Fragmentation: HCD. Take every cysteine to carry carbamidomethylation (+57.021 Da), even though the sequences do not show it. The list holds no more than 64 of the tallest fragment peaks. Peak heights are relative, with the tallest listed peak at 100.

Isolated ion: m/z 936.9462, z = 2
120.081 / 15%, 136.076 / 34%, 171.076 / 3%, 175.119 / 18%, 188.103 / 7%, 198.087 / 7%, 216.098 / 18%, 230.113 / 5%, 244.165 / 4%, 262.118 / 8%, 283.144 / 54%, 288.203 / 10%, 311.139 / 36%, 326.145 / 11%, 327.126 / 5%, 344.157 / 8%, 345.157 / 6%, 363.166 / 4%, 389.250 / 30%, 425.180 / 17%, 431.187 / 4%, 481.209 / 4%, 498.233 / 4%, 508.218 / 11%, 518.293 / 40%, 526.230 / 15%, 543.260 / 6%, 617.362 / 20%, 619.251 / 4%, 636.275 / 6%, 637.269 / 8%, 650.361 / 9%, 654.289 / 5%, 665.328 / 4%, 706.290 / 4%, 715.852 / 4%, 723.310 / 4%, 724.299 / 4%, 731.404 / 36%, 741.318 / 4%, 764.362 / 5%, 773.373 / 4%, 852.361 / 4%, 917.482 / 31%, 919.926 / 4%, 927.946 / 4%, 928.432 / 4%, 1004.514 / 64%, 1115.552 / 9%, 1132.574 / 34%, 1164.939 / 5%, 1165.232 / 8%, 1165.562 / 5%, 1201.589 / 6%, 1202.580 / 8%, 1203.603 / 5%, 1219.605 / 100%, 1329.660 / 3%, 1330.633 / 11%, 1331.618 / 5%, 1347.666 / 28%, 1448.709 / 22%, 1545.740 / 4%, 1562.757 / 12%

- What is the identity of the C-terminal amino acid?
  It is arginine (R).

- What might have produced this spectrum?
  YFNTQSQSWNVETLR [very high, 99%]

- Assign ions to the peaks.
  120.081: imm F; 136.076: imm Y; 175.119: y1; 188.103: int(NT-CO); 198.087: int(NT-H2O); 216.098: int(NT); 230.113: int(TQ); 262.118: int(FN); 283.144: a2; 288.203: y2; 311.139: b2; 326.145: int(NTQ-H2O); 344.157: int(NTQ); 345.157: int(FNT-H2O); 363.166: int(FNT); 389.250: y3; 425.180: b3; 431.187: int(NTQS); 498.233: a4; 508.218: b4-H2O; 518.293: y4; 526.230: b4; 617.362: y5; 636.275: b5-H2O; 654.289: b5; 665.328: y11-H2O(2+); 715.852: y12-H2O(2+); 723.310: b6-H2O; 724.299: b6-NH3; 731.404: y6; 741.318: b6; 773.373: y13-NH3(2+); 917.482: y7; 927.946: parent-H2O(2+); 928.432: parent-NH3(2+); 1004.514: y8; 1115.552: y9-NH3; 1132.574: y9; 1201.589: y10-H2O; 1202.580: y10-NH3; 1219.605: y10; 1329.660: y11-H2O; 1330.633: y11-NH3; 1347.666: y11; 1448.709: y12; 1545.740: y13-NH3; 1562.757: y13

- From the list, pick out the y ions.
  y1, y2, y3, y4, y5, y6, y7, y8, y9, y10, y11, y12 and y13.